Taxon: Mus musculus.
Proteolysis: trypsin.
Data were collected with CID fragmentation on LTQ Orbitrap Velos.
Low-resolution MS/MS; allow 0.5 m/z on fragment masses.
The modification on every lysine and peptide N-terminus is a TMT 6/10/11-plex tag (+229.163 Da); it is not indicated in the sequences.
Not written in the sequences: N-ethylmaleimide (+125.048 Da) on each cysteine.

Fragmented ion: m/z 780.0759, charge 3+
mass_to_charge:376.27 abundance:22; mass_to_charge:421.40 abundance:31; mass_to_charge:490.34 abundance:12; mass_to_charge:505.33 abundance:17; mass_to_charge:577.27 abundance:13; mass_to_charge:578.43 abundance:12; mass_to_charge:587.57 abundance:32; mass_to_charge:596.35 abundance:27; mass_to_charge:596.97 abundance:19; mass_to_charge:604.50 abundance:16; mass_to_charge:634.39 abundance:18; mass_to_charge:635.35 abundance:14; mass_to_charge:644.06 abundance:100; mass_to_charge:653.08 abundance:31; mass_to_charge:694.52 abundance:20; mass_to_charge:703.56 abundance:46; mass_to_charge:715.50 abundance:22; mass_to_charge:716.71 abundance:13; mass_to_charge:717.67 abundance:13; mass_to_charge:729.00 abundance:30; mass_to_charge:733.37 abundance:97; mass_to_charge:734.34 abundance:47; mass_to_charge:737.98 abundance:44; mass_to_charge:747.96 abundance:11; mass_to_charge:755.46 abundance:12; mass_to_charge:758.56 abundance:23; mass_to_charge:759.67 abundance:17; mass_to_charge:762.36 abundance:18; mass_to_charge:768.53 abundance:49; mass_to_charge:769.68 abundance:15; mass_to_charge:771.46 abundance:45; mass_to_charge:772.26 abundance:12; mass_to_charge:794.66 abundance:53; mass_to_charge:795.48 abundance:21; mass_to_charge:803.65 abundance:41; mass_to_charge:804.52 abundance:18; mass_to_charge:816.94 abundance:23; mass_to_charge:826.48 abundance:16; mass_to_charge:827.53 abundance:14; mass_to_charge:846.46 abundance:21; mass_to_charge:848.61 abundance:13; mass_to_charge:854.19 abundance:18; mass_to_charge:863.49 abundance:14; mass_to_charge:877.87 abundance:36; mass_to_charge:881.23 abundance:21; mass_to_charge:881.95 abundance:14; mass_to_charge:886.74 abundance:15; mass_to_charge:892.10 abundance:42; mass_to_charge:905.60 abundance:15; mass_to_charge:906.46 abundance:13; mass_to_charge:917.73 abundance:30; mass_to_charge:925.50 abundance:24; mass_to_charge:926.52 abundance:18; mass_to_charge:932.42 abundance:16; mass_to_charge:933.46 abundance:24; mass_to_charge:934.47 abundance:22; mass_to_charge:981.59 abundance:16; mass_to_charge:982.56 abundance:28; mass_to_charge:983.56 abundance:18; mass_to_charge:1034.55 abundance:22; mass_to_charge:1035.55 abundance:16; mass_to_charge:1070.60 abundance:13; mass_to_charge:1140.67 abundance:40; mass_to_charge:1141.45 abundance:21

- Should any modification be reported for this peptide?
  No modifications to list.

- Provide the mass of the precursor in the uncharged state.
  Using (m/z − 1.00728) × 3, the mass is 2337.206 Da.

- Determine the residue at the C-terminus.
  The residue is lysine (K).

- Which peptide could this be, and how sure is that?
  1. NLFEDQNTLTSICEK (prob. 0.99)

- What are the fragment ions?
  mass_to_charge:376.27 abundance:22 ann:y1; mass_to_charge:421.40 abundance:31 ann:?; mass_to_charge:490.34 abundance:12 ann:?; mass_to_charge:505.33 abundance:17 ann:y2; mass_to_charge:577.27 abundance:13 ann:?; mass_to_charge:578.43 abundance:12 ann:?; mass_to_charge:587.57 abundance:32 ann:b8-18^2; mass_to_charge:596.35 abundance:27 ann:b8^2; mass_to_charge:596.97 abundance:19 ann:?; mass_to_charge:604.50 abundance:16 ann:b3; mass_to_charge:634.39 abundance:18 ann:?; mass_to_charge:635.35 abundance:14 ann:?; mass_to_charge:644.06 abundance:100 ann:b9-18^2; mass_to_charge:653.08 abundance:31 ann:b9^2; mass_to_charge:694.52 abundance:20 ann:b10-18^2; mass_to_charge:703.56 abundance:46 ann:b10^2; mass_to_charge:715.50 abundance:22 ann:?; mass_to_charge:716.71 abundance:13 ann:?; mass_to_charge:717.67 abundance:13 ann:?; mass_to_charge:729.00 abundance:30 ann:?; mass_to_charge:733.37 abundance:97 ann:y3 or b4; mass_to_charge:734.34 abundance:47 ann:?; mass_to_charge:737.98 abundance:44 ann:b11-18^2; mass_to_charge:747.96 abundance:11 ann:?; mass_to_charge:755.46 abundance:12 ann:?; mass_to_charge:758.56 abundance:23 ann:?; mass_to_charge:759.67 abundance:17 ann:?; mass_to_charge:762.36 abundance:18 ann:?; mass_to_charge:768.53 abundance:49 ann:?; mass_to_charge:769.68 abundance:15 ann:?; mass_to_charge:771.46 abundance:45 ann:?; mass_to_charge:772.26 abundance:12 ann:?; mass_to_charge:794.66 abundance:53 ann:b12-18^2 or y11-18^2; mass_to_charge:795.48 abundance:21 ann:?; mass_to_charge:803.65 abundance:41 ann:b12^2 or y11^2; mass_to_charge:804.52 abundance:18 ann:?; mass_to_charge:816.94 abundance:23 ann:?; mass_to_charge:826.48 abundance:16 ann:?; mass_to_charge:827.53 abundance:14 ann:?; mass_to_charge:846.46 abundance:21 ann:y4; mass_to_charge:848.61 abundance:13 ann:b5; mass_to_charge:854.19 abundance:18 ann:?; mass_to_charge:863.49 abundance:14 ann:?; mass_to_charge:877.87 abundance:36 ann:?; mass_to_charge:881.23 abundance:21 ann:?; mass_to_charge:881.95 abundance:14 ann:?; mass_to_charge:886.74 abundance:15 ann:?; mass_to_charge:892.10 abundance:42 ann:?; mass_to_charge:905.60 abundance:15 ann:?; mass_to_charge:906.46 abundance:13 ann:?; mass_to_charge:917.73 abundance:30 ann:b13^2; mass_to_charge:925.50 abundance:24 ann:?; mass_to_charge:926.52 abundance:18 ann:?; mass_to_charge:932.42 abundance:16 ann:?; mass_to_charge:933.46 abundance:24 ann:y5; mass_to_charge:934.47 abundance:22 ann:?; mass_to_charge:981.59 abundance:16 ann:?; mass_to_charge:982.56 abundance:28 ann:?; mass_to_charge:983.56 abundance:18 ann:?; mass_to_charge:1034.55 abundance:22 ann:y6; mass_to_charge:1035.55 abundance:16 ann:y6+i; mass_to_charge:1070.60 abundance:13 ann:?; mass_to_charge:1140.67 abundance:40 ann:?; mass_to_charge:1141.45 abundance:21 ann:?

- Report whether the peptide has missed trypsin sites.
  No missed cleavages.

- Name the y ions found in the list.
  y1, y2, y4, y5 and y6.

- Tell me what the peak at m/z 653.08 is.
  At m/z 653.08 the ion is b9^2, which denotes the first 9 residues (NLFEDQNTL), charge 2+.

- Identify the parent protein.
  Exportin-2 (Cse1l, Q9ERK4), residues 332 to 346.